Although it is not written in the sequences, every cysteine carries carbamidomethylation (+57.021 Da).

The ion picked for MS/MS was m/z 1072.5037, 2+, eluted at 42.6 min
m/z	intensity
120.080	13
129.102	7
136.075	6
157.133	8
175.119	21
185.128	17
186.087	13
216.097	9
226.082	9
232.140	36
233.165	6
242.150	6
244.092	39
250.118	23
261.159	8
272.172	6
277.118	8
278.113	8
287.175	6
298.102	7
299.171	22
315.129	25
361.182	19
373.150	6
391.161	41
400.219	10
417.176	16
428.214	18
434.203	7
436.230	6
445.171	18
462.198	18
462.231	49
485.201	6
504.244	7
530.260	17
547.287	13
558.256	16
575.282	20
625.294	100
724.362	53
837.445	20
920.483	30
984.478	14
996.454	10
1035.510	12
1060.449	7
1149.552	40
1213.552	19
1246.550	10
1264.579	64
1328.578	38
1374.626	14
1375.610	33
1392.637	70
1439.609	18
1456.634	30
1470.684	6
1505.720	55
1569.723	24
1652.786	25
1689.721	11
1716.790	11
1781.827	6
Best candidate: IANEFLQDNDM(ox)IVYTEGR (0.99)
Chemical formula: C92H142N24O33S
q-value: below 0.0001
Measured neutral mass: 2142.993 Da
Residues the ladder does not order: I1-A2, N9-D10
Fragment ions: y1+ 175.119, y2+ 232.140, y3+ 361.182, y4+ 462.231, y5+ 625.294, y6+ 724.362, y7+ 837.445, y8+ 984.478, y10+ 1213.552, y11+ 1328.578, y12+ 1456.634, y13+ 1569.723, y14+ 1716.790, b2+ 185.128, b3+ 299.171, b4+ 428.214, b5+ 575.282, y8-CH4SO+ 920.483, y9-CH4SO+ 1035.510, y10-CH4SO+ 1149.552, y11-CH4SO+ 1264.579, y12-CH4SO+ 1392.637, y12-NH3+ 1439.609, y13-CH4SO+ 1505.720, y14-CH4SO+ 1652.786, y15-CH4SO+ 1781.827, b5-NH3+ 558.256, a2+ 157.133, a4+ 400.219, a5+ 547.287, int. AN 186.087, int. NE-CO 216.097, int. NE-H2O 226.082, int. FL-CO 233.165, int. LQ 242.150, int. NE 244.092, int. FL 261.159, int. EF 277.118, int. ANE 315.129, int. NEF-H2O 373.150, int. NEF 391.161, int. ANEF 462.198, int. NEFL 504.244, imm. F 120.080, imm. Y 136.075

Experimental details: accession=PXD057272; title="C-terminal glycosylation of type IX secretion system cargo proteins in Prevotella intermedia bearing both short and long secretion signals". organism=Prevotella intermedia ATCC 25611 = DSM 20706. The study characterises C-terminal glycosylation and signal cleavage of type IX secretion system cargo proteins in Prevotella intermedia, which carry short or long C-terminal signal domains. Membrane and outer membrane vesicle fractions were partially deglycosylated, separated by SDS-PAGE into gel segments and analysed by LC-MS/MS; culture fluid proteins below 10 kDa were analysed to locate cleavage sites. Recorded for this sample: strain: ATCC 25611; medium: brain-heart infusion and tryptic soy broth with hemin, vitamin K and cysteine; time: 24 h growth. Peptides were produced with trypsin as the protease. Acquired on Orbitrap Fusion Lumos.